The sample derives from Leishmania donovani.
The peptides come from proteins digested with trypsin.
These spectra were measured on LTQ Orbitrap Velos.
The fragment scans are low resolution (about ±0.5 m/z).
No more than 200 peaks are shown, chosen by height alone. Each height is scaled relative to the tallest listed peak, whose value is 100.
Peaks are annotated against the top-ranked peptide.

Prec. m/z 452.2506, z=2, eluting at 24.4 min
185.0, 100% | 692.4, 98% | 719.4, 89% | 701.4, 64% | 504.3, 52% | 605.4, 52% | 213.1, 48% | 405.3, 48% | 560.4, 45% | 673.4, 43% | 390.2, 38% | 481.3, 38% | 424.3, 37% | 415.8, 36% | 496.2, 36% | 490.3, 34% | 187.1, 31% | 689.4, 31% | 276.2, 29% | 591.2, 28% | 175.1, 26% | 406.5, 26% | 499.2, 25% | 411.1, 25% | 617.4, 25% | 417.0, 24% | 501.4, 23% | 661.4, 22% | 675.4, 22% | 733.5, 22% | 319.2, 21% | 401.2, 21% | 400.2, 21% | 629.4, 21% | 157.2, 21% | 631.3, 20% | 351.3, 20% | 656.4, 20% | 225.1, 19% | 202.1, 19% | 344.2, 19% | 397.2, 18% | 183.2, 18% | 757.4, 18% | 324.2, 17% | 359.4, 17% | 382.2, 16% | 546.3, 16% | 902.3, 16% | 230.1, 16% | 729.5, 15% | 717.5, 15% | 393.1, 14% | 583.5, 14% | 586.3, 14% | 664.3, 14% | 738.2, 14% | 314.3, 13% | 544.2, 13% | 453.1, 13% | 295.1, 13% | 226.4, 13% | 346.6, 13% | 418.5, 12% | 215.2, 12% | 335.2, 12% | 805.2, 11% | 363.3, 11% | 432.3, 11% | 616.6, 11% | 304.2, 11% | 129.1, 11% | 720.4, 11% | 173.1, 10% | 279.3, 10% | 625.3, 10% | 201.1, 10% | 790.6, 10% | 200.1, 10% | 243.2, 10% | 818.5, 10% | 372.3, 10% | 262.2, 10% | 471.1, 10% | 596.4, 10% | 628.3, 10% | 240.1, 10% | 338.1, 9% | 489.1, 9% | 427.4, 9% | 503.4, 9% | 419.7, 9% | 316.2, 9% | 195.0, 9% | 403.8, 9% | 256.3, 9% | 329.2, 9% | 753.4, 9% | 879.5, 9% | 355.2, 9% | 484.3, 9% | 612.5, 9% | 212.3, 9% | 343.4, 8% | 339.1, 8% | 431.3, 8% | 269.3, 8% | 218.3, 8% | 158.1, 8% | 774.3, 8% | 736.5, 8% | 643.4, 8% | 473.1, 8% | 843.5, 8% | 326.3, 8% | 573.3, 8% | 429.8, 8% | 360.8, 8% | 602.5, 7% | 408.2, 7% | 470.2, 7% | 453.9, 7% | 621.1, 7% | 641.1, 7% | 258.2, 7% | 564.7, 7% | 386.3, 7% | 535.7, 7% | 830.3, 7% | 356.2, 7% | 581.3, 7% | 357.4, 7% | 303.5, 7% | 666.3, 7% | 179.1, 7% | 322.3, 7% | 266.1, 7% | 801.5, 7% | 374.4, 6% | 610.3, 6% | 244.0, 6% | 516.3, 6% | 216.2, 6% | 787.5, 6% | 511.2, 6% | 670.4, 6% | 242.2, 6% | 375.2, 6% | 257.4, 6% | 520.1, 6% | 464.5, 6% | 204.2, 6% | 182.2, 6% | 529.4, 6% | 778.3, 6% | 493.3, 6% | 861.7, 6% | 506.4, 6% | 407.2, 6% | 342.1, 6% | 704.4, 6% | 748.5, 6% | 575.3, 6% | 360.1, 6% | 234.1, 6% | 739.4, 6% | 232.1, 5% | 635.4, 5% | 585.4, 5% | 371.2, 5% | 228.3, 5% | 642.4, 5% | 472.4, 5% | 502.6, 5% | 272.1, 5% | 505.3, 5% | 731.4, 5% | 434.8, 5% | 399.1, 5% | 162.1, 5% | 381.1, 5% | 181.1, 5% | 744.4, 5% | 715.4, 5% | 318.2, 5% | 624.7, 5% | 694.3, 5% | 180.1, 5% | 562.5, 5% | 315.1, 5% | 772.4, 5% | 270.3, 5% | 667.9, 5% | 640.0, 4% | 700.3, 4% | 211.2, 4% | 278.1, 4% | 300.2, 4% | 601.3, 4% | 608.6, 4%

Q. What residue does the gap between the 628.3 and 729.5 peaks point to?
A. A residue mass of 101.0, that of threonine (T), matches the observed gap of 101.2.

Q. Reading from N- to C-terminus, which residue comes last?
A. Arginine, i.e. R.

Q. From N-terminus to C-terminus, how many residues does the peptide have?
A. Its length is 8 residues.

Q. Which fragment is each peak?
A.
* 175.1 = y1
* 276.2 = y2
* 405.3 = y3
* 504.3 = y4
* 605.4 = y5
* 719.4 = y6
* 185.0 = b2
* 400.2 = b4
* 499.2 = b5
* 628.3 = b6
* 729.5 = b7
* 772.4 = y7-H2O
* 382.2 = b4-H2O
* 481.3 = b5-H2O
* 157.2 = a2 or y1-H2O
* 505.3 = y4 iso1
* 720.4 = y6 iso1

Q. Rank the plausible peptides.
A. {"IANTVETR": "confident, 99%"}

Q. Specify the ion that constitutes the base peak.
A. At m/z 185.0 the ion is b2, which denotes the first 2 residues (IA), charge 1+.

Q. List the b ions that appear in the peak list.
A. b2, b4, b5, b6 and b7.